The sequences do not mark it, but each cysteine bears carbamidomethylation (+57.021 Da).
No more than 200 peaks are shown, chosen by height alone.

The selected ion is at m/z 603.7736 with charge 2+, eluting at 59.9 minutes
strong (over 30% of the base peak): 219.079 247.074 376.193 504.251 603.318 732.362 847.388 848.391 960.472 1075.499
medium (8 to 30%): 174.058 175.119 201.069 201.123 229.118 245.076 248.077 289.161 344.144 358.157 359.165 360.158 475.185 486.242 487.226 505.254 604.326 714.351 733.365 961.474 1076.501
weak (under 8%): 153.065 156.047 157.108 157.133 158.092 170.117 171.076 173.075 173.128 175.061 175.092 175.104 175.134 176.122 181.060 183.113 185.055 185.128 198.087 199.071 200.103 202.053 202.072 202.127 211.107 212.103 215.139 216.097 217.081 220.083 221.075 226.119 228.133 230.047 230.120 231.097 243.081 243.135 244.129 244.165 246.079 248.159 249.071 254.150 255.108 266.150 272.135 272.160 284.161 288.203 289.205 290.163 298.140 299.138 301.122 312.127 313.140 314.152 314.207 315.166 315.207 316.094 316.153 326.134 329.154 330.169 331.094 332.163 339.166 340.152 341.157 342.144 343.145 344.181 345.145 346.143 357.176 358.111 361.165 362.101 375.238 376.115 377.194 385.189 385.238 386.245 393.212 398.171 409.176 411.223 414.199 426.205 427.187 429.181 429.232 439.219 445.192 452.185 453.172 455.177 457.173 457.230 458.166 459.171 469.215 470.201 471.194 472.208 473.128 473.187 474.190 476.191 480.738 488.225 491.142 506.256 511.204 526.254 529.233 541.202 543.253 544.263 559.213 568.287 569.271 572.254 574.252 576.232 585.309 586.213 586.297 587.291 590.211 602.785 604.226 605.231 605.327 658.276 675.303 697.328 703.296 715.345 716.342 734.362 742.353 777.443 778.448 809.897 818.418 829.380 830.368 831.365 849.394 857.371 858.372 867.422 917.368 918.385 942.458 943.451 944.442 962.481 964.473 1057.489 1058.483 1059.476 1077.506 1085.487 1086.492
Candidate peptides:
#1 MDLDEVQSNR	99%
Modifications: none
Elemental formula: C47H79N15O20S
Mass error: -1.7 ppm
Matched intensity: 75%
Cleavages seen: 8 of 9
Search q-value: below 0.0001
Species: Ruegeria pomeroyi
Observed mass: 1205.533 Da
Fragment annotation:
157.108	y1-H2O+
158.092	y1-NH3+
175.119	y1+
176.122	y1+ M+1
198.087	internal QS-H2O
201.123	internal DL-CO
202.127	internal DL-CO M+1
216.097	internal QS
217.081	internal DE-CO
219.079	a2+
220.083	a2+ M+1
228.133	internal VQ
229.118	internal DL
230.120	internal DL M+1
245.076	internal DE
246.079	internal DE M+1
247.074	b2+
248.077	b2+ M+1
272.135	y2-NH3+
289.161	y2+
290.163	y2+ M+1
315.166	internal VQS
332.163	a3+
339.166	internal EVQ-H2O
340.152	internal LDE-H2O
342.144	b3-H2O+
343.145	b3-H2O+ M+1
344.144	internal DLD
345.145	internal DLD M+1
357.176	internal EVQ
358.157	internal LDE
359.165	y3-NH3+
360.158	b3+
361.165	b3+ M+1
376.193	y3+
377.194	y3+ M+1
457.173	b4-H2O+
457.230	internal LDEV
473.187	internal DLDE
474.190	internal DLDE M+1
475.185	b4+
476.191	b4+ M+1
480.738	y8++
486.242	y4-H2O+
487.226	y4-NH3+
488.225	y4-NH3+ M+1
504.251	y4+
505.254	y4+ M+1
506.256	y4+ M+2
585.309	y5-H2O+
586.213	b5-H2O+
586.297	y5-NH3+
675.303	a6+
703.296	b6+
714.351	y6-H2O+
732.362	y6+
733.365	y6+ M+1
734.362	y6+ M+2
829.380	y7-H2O+
830.368	y7-NH3+
831.365	y7-NH3+ M+1
847.388	y7+
848.391	y7+ M+1
849.394	y7+ M+2
918.385	b8+
942.458	y8-H2O+
943.451	y8-NH3+
960.472	y8+
961.474	y8+ M+1
962.481	y8+ M+2
1057.489	y9-H2O+
1075.499	y9+
1076.501	y9+ M+1
1077.506	y9+ M+2

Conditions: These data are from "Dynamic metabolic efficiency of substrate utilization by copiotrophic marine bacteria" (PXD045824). Species in the dataset: Alteromonas macleodii and Ruegeria pomeroyi DSS-3. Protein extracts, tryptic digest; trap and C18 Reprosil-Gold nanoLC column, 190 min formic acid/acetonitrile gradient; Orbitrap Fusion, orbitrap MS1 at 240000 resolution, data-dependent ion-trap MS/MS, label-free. Experimental condition: strain: DSS-3; material: cells; medium: acetate. Digestion protease: trypsin. Instrument: Orbitrap Fusion.